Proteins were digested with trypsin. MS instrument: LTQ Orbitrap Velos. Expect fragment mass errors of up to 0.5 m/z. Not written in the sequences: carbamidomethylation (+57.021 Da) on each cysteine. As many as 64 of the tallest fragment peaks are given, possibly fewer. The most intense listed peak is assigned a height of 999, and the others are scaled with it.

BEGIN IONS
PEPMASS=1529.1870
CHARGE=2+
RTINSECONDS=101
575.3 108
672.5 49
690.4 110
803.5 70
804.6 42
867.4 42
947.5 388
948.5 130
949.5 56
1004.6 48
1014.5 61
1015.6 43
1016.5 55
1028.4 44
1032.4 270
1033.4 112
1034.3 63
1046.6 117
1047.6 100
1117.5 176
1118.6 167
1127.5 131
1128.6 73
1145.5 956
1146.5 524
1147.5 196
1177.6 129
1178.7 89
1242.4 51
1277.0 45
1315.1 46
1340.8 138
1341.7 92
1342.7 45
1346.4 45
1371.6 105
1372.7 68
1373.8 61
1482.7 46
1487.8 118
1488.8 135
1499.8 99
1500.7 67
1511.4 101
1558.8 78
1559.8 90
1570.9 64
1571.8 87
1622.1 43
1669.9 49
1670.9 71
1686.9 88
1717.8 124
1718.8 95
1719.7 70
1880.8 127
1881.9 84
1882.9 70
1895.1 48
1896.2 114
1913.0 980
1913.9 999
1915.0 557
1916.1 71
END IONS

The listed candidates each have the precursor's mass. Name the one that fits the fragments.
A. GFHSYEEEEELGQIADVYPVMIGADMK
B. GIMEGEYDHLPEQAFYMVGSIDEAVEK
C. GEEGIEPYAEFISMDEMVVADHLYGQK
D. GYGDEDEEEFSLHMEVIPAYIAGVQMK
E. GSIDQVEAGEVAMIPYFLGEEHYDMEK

Final answer: B, GIMEGEYDHLPEQAFYMVGSIDEAVEK. b and y ions with a match: 4 for A, 20 for B, 3 for C, 5 for D and 2 for E.

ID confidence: secure, 99%
Annotation:
1913.9  y(17) isotope
1913.0  y(17)
1145.5  b(10)
1146.5  b(10) isotope
947.5  y(9)
1032.4  b(9)
1117.5  a(10)
1340.8  y(12)
1488.8  y(13) isotope
1127.5  b(10)-H2O
948.5  y(9) isotope
1177.6  y(11)
1880.8  b(16)
1717.8  b(15)
1487.8  y(13)
1046.6  y(10)
1033.4  b(9) isotope
690.4  y(6)
575.3  y(5)
1371.6  b(12)
1499.8  b(13)
1718.8  b(15) isotope
1341.7  y(12) isotope
1559.8  y(14) isotope
1178.7  y(11) isotope
1686.9  y(15)
1881.9  b(16) isotope
1558.8  y(14)
1128.6  b(10)-H2O isotope
803.5  y(7)
1372.7  b(12) isotope
1014.5  b(9)-H2O
1669.9  y(15)-NH3
672.5  y(6)-H2O
1895.1  y(17)-H2O
1482.7  b(13)-NH3
1015.6  b(9)-H2O isotope
867.4  a(8)
804.6  y(7) isotope